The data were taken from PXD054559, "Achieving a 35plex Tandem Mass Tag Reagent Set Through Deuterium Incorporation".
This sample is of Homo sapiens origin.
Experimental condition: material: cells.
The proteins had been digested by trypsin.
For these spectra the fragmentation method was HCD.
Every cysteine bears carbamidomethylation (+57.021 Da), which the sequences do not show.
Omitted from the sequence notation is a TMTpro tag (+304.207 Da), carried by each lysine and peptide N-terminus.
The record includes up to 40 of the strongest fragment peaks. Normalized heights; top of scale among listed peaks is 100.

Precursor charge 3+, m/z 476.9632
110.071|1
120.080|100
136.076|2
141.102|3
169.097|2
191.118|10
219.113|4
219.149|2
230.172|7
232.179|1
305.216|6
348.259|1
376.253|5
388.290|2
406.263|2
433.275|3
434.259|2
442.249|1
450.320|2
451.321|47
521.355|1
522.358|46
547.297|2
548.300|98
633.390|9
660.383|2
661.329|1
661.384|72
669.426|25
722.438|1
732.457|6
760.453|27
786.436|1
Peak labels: y1 +K (451.32) | y2 +A (522.36) | y3 +F (669.43) | b1 +A (376.25) | b2 +G (433.28) | b3 +D (548.30) | b4 +L (661.38) | b5 +V (760.45) | a1 (348.26) | a4 (633.39) | a5 (732.46) | int(FA-CO) (191.12) | int(FA) (219.11) | F immonium (120.08) | whole tag (305.22)
Sequences that fit: {"AGDLVFAK": "99%"}
Modifications: only the fixed ones
Chemical formula: C54[13C]14H111N11[15N]4O17
Mass error: +3.1 ppm
Bond coverage: 7 of 7
Organism: Homo sapiens
Neutral mass: 1427.868 Da
Stretches of unproven order: none